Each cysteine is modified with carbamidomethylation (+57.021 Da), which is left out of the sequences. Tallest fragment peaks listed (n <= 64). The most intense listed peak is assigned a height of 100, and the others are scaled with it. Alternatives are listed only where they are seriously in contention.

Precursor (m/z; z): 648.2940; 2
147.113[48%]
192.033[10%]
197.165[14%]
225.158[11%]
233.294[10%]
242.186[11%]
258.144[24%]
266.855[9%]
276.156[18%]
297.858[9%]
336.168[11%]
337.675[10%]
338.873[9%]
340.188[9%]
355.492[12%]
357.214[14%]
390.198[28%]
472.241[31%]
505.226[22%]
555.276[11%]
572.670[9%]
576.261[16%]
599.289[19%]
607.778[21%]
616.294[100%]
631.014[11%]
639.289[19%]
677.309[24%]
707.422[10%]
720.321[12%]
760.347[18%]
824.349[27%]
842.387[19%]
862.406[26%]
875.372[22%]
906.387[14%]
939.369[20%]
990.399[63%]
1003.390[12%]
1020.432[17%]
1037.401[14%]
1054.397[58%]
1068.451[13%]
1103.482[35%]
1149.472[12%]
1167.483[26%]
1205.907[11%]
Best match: KLDDM[Oxidation]TADNEK
Reliability: firm, 99%
Alternative assignments: -
Molecular formula: C51H86N14O23S
Calculated monoisotopic mass: 1294.5711 Da
Intensity explained: 75%
Cleavages seen: 10 of 10
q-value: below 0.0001
From protein: Myosin heavy chain (EHI_110180, C4LU72)
Position in protein: 1287-1297
Organism: Entamoeba histolytica
Precursor neutral mass: 1294.573 Da
Order not fixed by the main ion series: none
Annotated peaks: y1 = 147.113; b2-NH3 = 225.158; b2 = 242.186; y2-H2O = 258.144; y2 = 276.156; b3-NH3 = 340.188; b3 = 357.214; y3 = 390.198; b4 = 472.241; y4 = 505.226; b5-CH4SO = 555.276; y5 = 576.261; p-CH4SO++ = 616.294; p-H2O++ = 639.289; y6 = 677.309; b6 = 720.321; y7-CH4SO = 760.347; y7 = 824.349; b8-CH4SO = 842.387; y8-CH4SO = 875.372; b8 = 906.387; y8 = 939.369; y9-CH4SO = 990.399; b9 = 1020.432; y9 = 1054.397; y10-CH4SO = 1103.482; b10 = 1149.472; y10 = 1167.483

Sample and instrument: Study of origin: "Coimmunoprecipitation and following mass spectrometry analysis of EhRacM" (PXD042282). The analysed material came from Entamoeba histolytica HM-1:IMSS. Conditions of this sample: strain: HM-1:IMSS; material: trophozoites; genotype: empty vector (pEhEx-HA mock); treatment: DSP crosslinking; medium: BIS medium; extract: anti-HA co-immunoprecipitation eluate. The sample was digested using trypsin. MS/MS acquired on Orbitrap Fusion Lumos.